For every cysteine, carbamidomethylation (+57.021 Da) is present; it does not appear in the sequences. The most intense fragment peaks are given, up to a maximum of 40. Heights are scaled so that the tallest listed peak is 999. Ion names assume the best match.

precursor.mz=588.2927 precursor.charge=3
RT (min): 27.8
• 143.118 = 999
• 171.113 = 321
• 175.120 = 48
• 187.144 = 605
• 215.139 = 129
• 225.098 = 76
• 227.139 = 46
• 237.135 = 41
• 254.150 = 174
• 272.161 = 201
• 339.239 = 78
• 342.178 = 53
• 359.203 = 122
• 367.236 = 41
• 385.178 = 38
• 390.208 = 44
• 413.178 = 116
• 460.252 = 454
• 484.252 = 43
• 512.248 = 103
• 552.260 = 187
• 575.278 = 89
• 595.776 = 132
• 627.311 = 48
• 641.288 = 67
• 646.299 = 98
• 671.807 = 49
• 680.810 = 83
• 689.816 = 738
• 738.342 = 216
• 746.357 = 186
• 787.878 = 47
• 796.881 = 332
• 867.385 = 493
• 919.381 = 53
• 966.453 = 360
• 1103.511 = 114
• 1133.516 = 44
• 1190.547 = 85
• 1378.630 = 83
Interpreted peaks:
* 175.120 = y1+ +R
* 359.203 = y3+ +PS
* 460.252 = y4+ +T
* 575.278 = y5+ +D
* 738.342 = y6+ +Y
* 867.385 = y7+ +E
* 966.453 = y8+ +V
* 1103.511 = y9+ +H
* 552.260 = y9++
* 1190.547 = y10+ +S
* 595.776 = y10++
* 646.299 = y11++ +T
* 1378.630 = y12+ +S
* 689.816 = y12++
* 746.357 = y13++ +I
* 796.881 = y14++ +T
* 171.113 = b2+ +GI
* 272.161 = b3+ +T
* 342.178 = y3-NH3+
* 680.810 = y12-H2O++
* 787.878 = y14-H2O++
* 254.150 = b3-H2O+
* 367.236 = b4-H2O+
* 390.208 = b8-H2O++
* 143.118 = a2+
* 187.144 = int. IT-CO
* 215.139 = int. IT
* 225.098 = int. SH
* 237.135 = int. HV
* 413.178 = int. STSH
First choice: GITISTSHVEYDTPSR
Posterior probability: 0.99
Mods: none
Elemental formula: C75H119N21O28
Matched intensity: 92%
Bond coverage: 13 of 15
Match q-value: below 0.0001

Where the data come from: The sample was prepared from Photorhabdus laumondii. Digested with trypsin. Note that the instrument was Q Exactive.